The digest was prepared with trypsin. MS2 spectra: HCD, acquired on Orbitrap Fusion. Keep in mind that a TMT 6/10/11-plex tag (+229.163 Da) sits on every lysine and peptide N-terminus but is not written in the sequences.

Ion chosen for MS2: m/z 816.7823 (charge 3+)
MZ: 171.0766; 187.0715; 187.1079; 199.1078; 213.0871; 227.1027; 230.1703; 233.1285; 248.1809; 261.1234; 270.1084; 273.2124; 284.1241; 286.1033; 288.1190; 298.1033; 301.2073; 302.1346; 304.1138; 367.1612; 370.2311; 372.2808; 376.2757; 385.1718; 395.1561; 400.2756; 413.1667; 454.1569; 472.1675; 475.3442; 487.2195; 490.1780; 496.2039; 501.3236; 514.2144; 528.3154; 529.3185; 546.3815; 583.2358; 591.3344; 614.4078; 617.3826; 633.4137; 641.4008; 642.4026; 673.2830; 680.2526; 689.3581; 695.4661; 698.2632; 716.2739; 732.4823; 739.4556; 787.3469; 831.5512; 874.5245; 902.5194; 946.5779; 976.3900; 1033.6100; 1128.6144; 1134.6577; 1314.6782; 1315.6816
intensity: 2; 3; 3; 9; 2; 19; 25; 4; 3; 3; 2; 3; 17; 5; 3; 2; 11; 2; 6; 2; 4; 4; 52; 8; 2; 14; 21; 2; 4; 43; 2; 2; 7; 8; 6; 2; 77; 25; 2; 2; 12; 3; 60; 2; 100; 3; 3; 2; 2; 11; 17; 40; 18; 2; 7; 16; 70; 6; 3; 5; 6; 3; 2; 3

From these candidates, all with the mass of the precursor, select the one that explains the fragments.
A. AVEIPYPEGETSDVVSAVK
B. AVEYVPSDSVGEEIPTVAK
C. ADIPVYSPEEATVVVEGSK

AVEIPYPEGETSDVVSAVK, listed as A. How many b and y ions does each candidate match? 17 for A, 5 for B and 4 for C.

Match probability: 0.99
Assigned peaks: 187.0715 int. EG, 187.1079 int. VS, 199.1078 int. PE-CO, 227.1027 int. PE, 230.1703 whole tag, 233.1285 int. PY-CO, 261.1234 int. PY, 270.1084 int. GET-H2O, 273.2124 a1, 284.1241 int. PEG, 286.1033 int. TSD-H2O, 288.1190 int. GET, 301.2073 b1, 302.1346 int. SDV, 304.1138 int. TSD, 372.2808 a2, 376.2757 y1, 400.2756 b2, 413.1667 int. PEGE, 475.3442 y2, 487.2195 int. PYPE, 501.3236 a3, 514.2144 int. PEGET, 529.3185 b3, 546.3815 y3, 614.4078 a4, 633.4137 y4, 642.4026 b4, 673.2830 int. PYPEGE, 732.4823 y5, 739.4556 b5, 831.5512 y6, 874.5245 a6, 902.5194 b6, 946.5779 y7, 1033.6100 y8, 1128.6144 b8, 1134.6577 y9, 1314.6782 b10, 1315.6816 b10 iso1